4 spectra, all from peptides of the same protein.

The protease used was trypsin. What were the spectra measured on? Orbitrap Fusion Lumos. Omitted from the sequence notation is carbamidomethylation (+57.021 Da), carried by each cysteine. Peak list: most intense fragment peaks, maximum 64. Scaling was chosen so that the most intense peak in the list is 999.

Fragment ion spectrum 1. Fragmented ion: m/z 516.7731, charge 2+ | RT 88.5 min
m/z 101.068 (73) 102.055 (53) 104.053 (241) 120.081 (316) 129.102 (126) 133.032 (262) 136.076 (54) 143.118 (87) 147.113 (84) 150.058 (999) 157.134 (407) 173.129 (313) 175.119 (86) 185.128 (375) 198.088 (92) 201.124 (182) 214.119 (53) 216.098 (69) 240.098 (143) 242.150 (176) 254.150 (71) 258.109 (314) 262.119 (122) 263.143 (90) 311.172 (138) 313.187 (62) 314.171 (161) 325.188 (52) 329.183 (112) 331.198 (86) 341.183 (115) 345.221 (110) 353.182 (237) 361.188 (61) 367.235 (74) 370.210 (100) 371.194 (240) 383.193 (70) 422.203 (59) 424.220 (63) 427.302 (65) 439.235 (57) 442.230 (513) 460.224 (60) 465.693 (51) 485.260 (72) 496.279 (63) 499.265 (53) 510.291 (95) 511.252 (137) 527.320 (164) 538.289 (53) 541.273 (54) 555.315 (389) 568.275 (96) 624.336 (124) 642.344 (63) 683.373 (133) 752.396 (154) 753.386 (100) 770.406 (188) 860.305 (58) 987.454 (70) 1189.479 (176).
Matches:
* ALEQIQSIM (99%)
Fragment assignments: 150.058 = y1, 442.230 = b4, 157.134 = a2, 555.315 = b5, 185.128 = b2, 258.109 = internal EQ, 173.129 = internal SI-28, 104.053 = immonium M, 371.194 = internal LEQ, 353.182 = internal LEQ-18, 770.406 = b7, 201.124 = internal SI, 242.150 = internal QI, 527.320 = a5, 314.171 = b3, 752.396 = b7-18, 240.098 = internal EQ-18, 311.172 = internal IQS-18, 683.373 = b6, 329.183 = internal IQS, 370.210 = internal QIQ, 198.088 = internal QS-18, 263.143 = y2, 216.098 = internal QS, 424.220 = b4-18, 460.224 = y4-18, 102.055 = immonium E, 538.289 = b5-17

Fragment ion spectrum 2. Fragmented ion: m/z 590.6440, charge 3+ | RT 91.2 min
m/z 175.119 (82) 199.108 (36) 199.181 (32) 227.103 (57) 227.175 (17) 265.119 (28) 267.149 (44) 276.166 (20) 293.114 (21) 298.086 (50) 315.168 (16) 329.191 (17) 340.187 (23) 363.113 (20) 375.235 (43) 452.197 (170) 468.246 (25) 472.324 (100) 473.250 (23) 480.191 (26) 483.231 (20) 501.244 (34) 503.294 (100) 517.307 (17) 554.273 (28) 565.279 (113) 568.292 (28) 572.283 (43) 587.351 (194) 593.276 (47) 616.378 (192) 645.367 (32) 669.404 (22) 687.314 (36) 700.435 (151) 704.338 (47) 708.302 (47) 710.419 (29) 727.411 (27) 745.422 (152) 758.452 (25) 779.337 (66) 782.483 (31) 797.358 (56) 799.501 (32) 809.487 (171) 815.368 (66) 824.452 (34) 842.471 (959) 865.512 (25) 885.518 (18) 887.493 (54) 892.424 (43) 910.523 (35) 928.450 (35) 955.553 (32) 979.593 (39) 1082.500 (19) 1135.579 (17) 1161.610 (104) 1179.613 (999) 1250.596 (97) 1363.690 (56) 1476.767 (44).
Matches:
* TGVGWADQLPEIQVTR (99%)
Fragment assignments: 842.471 = y7, 616.378 = y5, 745.422 = y6, 503.294 = y4, 1250.596 = b12-17, 175.119 = y1, 815.368 = b8, 227.103 = internal PE, 797.358 = b8-18, 375.235 = y3, 572.283 = b6, 687.314 = b7, 199.108 = internal PE-28, 928.450 = b9, 501.244 = b5, 955.553 = y8, 554.273 = b6-18, 727.411 = y6-18, 468.246 = internal QLPE, 340.187 = internal LPE, 473.250 = a5, 276.166 = y2, 483.231 = b5-18, 315.168 = b4

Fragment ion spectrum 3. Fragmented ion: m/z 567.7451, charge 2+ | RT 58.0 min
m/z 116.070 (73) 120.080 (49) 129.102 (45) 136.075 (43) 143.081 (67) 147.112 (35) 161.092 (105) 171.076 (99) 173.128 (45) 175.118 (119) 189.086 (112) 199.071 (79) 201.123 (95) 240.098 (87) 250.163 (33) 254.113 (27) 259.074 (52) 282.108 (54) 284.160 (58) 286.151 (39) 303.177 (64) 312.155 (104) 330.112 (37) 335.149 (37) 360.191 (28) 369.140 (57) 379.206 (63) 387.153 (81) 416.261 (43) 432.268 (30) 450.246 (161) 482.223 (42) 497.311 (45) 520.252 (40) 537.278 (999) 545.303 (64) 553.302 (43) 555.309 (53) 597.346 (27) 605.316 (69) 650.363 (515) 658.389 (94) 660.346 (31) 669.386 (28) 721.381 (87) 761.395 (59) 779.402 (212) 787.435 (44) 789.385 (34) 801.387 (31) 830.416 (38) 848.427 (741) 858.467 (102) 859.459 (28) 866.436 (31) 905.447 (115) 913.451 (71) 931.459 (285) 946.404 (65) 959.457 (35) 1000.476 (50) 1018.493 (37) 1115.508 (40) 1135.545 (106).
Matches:
* STS[Phospho]EISFQR (95%)
Fragment assignments: 537.278 = y4, 848.427 = y7-98, 650.363 = y5, 779.402 = y6, 450.246 = y3, 175.118 = y1, 189.086 = b2, 161.092 = a2, 171.076 = b2-18, 201.123 = internal IS, 387.153 = b4-98, 946.404 = y7, 303.177 = y2, 761.395 = y6-18, 120.080 = immonium F, 173.128 = internal IS-28, 520.252 = y4-17, 286.151 = y2-17

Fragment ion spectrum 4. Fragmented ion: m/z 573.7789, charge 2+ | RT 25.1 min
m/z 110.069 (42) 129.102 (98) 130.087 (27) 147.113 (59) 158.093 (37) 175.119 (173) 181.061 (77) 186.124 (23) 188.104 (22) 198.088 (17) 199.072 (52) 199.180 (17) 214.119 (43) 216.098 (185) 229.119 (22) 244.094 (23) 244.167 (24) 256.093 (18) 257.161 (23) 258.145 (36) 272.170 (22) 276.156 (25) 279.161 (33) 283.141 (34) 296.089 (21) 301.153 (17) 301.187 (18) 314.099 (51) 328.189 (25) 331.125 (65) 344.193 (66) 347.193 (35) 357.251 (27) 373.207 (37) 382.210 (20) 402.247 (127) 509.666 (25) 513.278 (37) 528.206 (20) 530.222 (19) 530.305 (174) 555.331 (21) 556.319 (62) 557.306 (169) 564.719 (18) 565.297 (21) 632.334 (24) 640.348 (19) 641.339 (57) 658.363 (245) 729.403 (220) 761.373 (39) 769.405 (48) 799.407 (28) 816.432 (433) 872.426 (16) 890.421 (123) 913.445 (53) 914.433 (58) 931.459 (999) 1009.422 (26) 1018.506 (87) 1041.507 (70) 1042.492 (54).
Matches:
* SQDSAQQGGLR (99%)
Fragment assignments: 931.459 = y9, 816.432 = y8, 658.363 = y6, 729.403 = y7, 216.098 = b2, 530.305 = y5, 175.119 = y1, 402.247 = y4, 1041.507 = y10-18, 331.125 = b3, 914.433 = y9-17, 641.339 = y6-17, 1042.492 = y10-17, 913.445 = y9-18, 199.072 = b2-17, 314.099 = b3-17, 158.093 = y1-17, 513.278 = y5-17, 799.407 = y8-17, 244.094 = internal QD, 188.104 = a2, 198.088 = b2-18

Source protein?
Uncharacterized protein (g.33526, A0A1B6EZ02, Cuerna arida).

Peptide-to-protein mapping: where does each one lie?
SQDSAQQGGLR (25-35), STSEISFQR (104-112), TGVGWADQLPEIQVTR (205-220), ALEQIQSIM (260-268).

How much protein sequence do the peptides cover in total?
The coverage comes to 45 of 287 residues, or 16%.